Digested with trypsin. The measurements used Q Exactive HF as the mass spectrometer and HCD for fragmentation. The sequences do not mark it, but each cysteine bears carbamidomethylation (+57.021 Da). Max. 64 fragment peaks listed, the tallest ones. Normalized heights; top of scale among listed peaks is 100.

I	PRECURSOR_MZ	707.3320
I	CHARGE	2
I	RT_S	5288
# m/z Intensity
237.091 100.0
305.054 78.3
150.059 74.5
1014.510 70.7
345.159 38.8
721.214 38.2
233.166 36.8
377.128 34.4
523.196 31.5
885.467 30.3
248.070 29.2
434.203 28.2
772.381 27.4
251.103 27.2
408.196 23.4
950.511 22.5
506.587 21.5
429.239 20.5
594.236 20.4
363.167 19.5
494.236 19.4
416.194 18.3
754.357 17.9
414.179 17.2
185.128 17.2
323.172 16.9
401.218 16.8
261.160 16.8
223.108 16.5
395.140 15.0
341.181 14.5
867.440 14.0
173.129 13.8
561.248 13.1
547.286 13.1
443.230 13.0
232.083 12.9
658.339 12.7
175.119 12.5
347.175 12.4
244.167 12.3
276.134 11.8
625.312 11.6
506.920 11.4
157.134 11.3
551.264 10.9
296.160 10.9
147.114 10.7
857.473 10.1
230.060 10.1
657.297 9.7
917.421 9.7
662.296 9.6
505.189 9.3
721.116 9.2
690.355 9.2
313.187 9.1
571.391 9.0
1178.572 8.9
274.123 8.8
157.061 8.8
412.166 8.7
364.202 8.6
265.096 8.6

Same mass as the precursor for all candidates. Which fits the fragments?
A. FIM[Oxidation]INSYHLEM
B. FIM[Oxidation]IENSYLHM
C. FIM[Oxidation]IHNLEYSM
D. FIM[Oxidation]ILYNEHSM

C, which is FIM[Oxidation]IHNLEYSM. The counts of b and y ions that match are 3 for A, 3 for B, 8 for C and 4 for D.

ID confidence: confident, 99%
Marked peaks: 150.06 (y1) | 233.17 (a2) | 237.09 (y2) | 261.16 (b2) | 408.20 (b3) | 494.24 (int. HNLE) | 658.34 (b5) | 772.38 (b6) | 857.47 (a7) | 885.47 (b7) | 950.51 (b8-CH4SO) | 1014.51 (b8)